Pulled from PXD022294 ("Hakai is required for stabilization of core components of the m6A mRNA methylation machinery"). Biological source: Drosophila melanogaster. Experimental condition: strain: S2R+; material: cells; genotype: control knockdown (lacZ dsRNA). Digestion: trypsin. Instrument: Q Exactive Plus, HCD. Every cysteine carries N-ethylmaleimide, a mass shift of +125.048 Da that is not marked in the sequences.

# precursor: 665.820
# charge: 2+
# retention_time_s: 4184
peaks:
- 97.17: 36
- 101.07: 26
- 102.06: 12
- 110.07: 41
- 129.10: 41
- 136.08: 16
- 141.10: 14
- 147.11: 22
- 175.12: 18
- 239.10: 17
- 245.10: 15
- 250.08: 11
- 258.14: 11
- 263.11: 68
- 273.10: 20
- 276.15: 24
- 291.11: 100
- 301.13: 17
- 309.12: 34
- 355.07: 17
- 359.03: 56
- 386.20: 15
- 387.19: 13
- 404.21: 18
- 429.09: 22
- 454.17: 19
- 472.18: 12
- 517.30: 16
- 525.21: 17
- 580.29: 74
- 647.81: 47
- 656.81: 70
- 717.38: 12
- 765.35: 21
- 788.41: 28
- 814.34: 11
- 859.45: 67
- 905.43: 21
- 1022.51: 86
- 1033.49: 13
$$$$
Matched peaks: y1 at 147.11, y2 at 276.15, y3 at 404.21, y4 at 517.30, y6 at 717.38, y7 at 788.41, y8 at 859.45, y9 at 1022.51, y10++ at 580.29, b2 at 309.12, b3 at 472.18, b7 at 814.34, y1-H2O at 129.10, y2-H2O at 258.14, y3-H2O at 386.20, y3-NH3 at 387.19, b2-H2O at 291.11, b3-H2O at 454.17, b4-H2O at 525.21, precursor-H2O++ at 656.81, internal-HY at 301.13, Q immonium at 101.07, E immonium at 102.06, H immonium at 110.07, Y immonium at 136.08
Sequences that fit: {"[Acetyl]-EHYAAAEIQEK": 0.75}
Measured neutral mass: 1329.625 Da